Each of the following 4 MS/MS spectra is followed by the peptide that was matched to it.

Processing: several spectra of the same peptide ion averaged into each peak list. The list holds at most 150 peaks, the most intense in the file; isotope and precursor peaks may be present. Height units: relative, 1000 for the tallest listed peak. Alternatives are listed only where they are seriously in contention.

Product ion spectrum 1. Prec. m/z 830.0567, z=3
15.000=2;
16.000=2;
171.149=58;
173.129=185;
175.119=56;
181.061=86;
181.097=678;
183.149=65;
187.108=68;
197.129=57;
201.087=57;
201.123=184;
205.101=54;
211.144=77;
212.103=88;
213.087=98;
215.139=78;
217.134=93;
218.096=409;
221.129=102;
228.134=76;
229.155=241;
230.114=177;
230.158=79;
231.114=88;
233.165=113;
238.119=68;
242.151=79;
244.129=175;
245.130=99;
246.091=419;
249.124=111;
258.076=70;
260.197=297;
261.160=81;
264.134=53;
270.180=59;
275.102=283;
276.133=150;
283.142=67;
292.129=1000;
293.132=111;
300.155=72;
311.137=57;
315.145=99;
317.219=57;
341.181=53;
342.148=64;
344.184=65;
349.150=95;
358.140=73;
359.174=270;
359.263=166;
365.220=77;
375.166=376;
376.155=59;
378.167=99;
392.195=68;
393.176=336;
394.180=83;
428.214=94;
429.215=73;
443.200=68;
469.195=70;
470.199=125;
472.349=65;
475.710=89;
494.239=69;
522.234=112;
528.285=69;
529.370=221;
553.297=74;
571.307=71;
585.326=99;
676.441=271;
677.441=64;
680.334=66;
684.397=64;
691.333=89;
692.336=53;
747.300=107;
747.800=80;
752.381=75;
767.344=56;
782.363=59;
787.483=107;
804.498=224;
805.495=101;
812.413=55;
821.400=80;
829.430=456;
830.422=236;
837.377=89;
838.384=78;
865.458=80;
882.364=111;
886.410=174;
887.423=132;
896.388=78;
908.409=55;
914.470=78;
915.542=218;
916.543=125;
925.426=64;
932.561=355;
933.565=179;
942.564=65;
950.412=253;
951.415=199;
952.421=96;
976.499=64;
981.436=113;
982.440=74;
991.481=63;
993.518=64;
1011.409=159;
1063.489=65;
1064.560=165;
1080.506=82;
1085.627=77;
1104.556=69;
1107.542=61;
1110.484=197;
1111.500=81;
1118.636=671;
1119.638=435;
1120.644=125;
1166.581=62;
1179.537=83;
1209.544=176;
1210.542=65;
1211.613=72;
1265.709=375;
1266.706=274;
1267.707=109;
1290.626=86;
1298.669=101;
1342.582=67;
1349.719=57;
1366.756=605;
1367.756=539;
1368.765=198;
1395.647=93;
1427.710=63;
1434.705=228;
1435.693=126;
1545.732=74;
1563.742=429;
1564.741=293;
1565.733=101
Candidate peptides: {"NMIGAFYQPASVVVDLDC(gsh)LK": "fairly confident, 90%"}
Protein match: 3-dehydroquinate synthase (aroB, P07639)
Fragment matches: 260.197 -> y2+, 896.388 -> y5+, 1011.409 -> y6+, 1110.484 -> y7+, 1209.544 -> y8+, 1395.647 -> y10+, 1563.742 -> y12+, 782.363 -> y12++, 246.091 -> b2+, 359.174 -> b3+, 925.426 -> b8+, 1290.626 -> y9-H2O+, 1545.732 -> y12-H2O+, 342.148 -> b3-NH3+, 470.199 -> b5-NH3+, 908.409 -> b8-NH3+, 218.096 -> a2+, 1111.500 -> y7+ isotope, 1210.542 -> y8+ isotope, 1564.741 -> y12+ isotope, 1565.733 -> y12+ 2nd isotope

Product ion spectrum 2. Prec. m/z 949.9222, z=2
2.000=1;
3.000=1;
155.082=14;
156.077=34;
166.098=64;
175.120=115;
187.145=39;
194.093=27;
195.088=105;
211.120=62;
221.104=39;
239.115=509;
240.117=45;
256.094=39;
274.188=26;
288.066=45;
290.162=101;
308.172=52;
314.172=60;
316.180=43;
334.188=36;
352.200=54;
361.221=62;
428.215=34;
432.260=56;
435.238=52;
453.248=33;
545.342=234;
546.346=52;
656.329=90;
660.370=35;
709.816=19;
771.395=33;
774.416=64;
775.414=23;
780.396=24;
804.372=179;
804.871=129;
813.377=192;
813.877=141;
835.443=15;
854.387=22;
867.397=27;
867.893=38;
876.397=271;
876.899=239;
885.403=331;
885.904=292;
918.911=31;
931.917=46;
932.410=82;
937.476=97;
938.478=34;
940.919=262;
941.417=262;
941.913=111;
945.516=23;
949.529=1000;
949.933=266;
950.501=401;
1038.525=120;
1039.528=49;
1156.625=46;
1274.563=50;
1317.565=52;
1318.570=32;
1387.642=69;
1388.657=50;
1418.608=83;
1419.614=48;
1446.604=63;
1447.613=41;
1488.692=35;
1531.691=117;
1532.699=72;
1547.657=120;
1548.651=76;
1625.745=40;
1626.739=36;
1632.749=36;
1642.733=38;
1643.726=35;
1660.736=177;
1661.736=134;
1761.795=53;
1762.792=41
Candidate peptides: {"HTLTC(gsh)TYNDLASVR": "confident, 99%"}
Fragment matches: 175.120 -> y1+, 274.188 -> y2+, 361.221 -> y3+, 432.260 -> y4+, 545.342 -> y5+, 660.370 -> y6+, 774.416 -> y7+, 937.476 -> y8+, 1038.525 -> y9+, 1446.604 -> y10+, 1547.657 -> y11+, 1660.736 -> y12+, 1761.795 -> y13+, 239.115 -> b2+, 352.200 -> b3+, 453.248 -> b4+, 1642.733 -> y12-H2O+, 221.104 -> b2-H2O+, 334.188 -> b3-H2O+, 435.238 -> b4-H2O+, 211.120 -> a2+, 940.919 -> precursor-H2O++, 949.933 -> precursor++, 240.117 -> b2+ isotope, 546.346 -> y5+ isotope, 775.414 -> y7+ isotope, 938.478 -> y8+ isotope, 941.417 -> precursor-H2O++ isotope, 941.913 -> precursor-H2O++ 2nd isotope, 1039.528 -> y9+ isotope, 1447.613 -> y10+ isotope, 1548.651 -> y11+ isotope, 1643.726 -> y12-H2O+ isotope, 1661.736 -> y12+ isotope, 1762.792 -> y13+ isotope

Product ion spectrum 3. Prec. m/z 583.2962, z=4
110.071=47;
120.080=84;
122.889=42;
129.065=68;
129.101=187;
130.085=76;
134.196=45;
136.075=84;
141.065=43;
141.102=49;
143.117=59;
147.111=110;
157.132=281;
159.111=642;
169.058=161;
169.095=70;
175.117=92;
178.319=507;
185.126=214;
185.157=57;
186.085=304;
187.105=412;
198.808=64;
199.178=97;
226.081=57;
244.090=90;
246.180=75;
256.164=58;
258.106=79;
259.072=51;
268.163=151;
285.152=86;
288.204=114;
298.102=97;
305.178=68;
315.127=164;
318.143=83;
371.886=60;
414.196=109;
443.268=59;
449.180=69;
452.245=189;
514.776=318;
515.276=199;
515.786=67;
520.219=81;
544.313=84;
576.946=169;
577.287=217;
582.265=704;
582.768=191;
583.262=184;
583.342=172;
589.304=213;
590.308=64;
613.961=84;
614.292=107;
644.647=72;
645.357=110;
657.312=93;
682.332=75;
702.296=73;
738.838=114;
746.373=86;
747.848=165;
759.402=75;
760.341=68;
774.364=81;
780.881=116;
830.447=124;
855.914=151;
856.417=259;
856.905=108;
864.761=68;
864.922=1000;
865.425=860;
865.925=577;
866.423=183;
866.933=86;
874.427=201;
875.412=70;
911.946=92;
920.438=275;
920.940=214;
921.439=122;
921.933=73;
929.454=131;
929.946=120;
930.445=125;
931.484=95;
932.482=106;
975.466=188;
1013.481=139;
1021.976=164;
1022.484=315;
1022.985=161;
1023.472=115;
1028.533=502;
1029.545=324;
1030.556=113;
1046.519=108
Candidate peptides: {"VSVGQEPACVKTCPTGAIHFGTK": "fairly confident, 90%"}
Protein match: Formate dehydrogenase, nitrate-inducible, iron-sulfur subunit (fdnH, P0AAJ3)
Fragment matches: 147.111 -> y1+, 305.178 -> y3+, 452.245 -> y4+, 589.304 -> y5+, 830.447 -> y8+, 931.484 -> y9+, 1028.533 -> y10+, 514.776 -> y10++, 682.332 -> y20+++, 187.105 -> b2+, 1013.481 -> b20++, 129.101 -> y1-H2O+, 130.085 -> y1-NH3+, 856.905 -> y17-H2O++, 169.095 -> b2-H2O+, 268.163 -> b3-H2O+, 159.111 -> a2+, 285.152 -> int(VGQ), 315.127 -> int(GQE), 414.196 -> int(VGQE), 110.071 -> H immonium, 120.080 -> F immonium, 515.276 -> y10++ isotope, 515.786 -> y10++ 2nd isotope, 590.308 -> y5+ isotope, 932.482 -> y9+ isotope, 1029.545 -> y10+ isotope, 1030.556 -> y10+ 2nd isotope

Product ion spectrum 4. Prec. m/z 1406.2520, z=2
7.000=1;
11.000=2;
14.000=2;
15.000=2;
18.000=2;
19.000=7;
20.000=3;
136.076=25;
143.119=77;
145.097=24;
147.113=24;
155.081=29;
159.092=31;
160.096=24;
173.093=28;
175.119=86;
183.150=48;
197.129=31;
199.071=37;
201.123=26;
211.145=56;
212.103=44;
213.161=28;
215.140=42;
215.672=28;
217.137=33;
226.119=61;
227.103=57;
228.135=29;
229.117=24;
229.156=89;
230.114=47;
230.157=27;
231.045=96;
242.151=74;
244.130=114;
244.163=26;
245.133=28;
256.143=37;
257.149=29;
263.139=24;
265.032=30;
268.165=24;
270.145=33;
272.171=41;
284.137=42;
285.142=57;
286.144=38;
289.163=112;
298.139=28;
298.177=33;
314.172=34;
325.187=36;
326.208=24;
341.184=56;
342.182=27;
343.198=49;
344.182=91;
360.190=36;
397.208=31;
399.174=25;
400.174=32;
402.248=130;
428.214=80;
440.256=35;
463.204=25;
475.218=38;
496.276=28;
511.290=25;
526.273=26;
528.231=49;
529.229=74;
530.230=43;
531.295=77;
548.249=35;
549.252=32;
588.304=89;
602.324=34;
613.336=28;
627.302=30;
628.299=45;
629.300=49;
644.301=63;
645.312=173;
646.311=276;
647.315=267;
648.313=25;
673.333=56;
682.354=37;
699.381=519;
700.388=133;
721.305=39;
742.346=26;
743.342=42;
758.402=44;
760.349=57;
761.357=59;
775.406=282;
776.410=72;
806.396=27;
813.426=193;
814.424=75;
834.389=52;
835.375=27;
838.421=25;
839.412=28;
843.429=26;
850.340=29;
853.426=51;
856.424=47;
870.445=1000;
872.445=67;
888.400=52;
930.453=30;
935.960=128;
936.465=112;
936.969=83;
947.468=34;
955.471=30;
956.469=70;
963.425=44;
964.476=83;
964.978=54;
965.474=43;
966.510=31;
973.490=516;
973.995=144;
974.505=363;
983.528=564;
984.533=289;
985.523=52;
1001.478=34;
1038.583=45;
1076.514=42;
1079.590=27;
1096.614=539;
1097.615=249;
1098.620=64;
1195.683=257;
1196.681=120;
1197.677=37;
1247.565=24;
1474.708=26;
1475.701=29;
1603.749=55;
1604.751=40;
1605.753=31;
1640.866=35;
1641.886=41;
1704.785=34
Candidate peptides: {"TVKAAAIC(cam)AERGIATCVLLGNPAEINR": "fairly confident, 90%"}
Protein match: Phosphate acetyltransferase (pta, P0A9M8)
Fragment matches: 175.119 -> y1+, 289.163 -> y2+, 402.248 -> y3+, 531.295 -> y4+, 602.324 -> y5+, 699.381 -> y6+, 813.426 -> y7+, 870.445 -> y8+, 983.528 -> y9+, 1096.614 -> y10+, 1195.683 -> y11+, 201.123 -> b2+, 682.354 -> y6-NH3+, 853.426 -> y8-NH3+, 966.510 -> y9-NH3+, 1079.590 -> y10-NH3+, 145.097 -> int(AT-CO), 155.081 -> int(AT-H2O), 173.093 -> int(AT), 212.103 -> int(NP), 213.161 -> int(VL), 228.135 -> int(IN), 242.151 -> int(GIA), 298.139 -> int(PAE), 314.172 -> int(AEI), 343.198 -> int(GIAT), 428.214 -> int(AEIN), 700.388 -> y6+ isotope, 814.424 -> y7+ isotope, 984.533 -> y9+ isotope, 985.523 -> y9+ 2nd isotope, 1097.615 -> y10+ isotope, 1098.620 -> y10+ 2nd isotope, 1196.681 -> y11+ isotope, 1197.677 -> y11+ 2nd isotope

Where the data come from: Organism: Escherichia coli. Tandem mass spectra were obtained by HCD.